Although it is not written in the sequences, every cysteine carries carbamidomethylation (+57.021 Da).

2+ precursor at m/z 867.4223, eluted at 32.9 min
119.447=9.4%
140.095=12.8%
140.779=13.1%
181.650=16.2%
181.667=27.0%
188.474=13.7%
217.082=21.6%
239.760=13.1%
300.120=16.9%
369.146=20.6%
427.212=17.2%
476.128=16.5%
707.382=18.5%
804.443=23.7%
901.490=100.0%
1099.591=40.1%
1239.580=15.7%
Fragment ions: y6 (707.382), y7 +P (804.443), y8 +P (901.490), y10 +PT (1099.591), b2 +SE (217.082), b3-H2O (300.120)
Peptide matches:
1. SETSETPTPPPHQTPK: fairly high, 90%
PTMs: none
Calculated mass: 1732.8268 Da
Bond coverage: 5 of 15
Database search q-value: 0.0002
From protein: Conserved hypothetical proline rich protein (Rv3706c, I6X849)
Position in protein: 5-20
Organism: Mycobacterium tuberculosis
Order not fixed by the main ion series: S1-E2, T3-T6, P7-T8, P11-K16

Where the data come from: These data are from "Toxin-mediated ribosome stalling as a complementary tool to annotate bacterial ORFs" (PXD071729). The sample was sourced from Mycobacterium tuberculosis H37Rv. Proteolysis was carried out with trypsin. Analysis was carried out on Orbitrap Eclipse.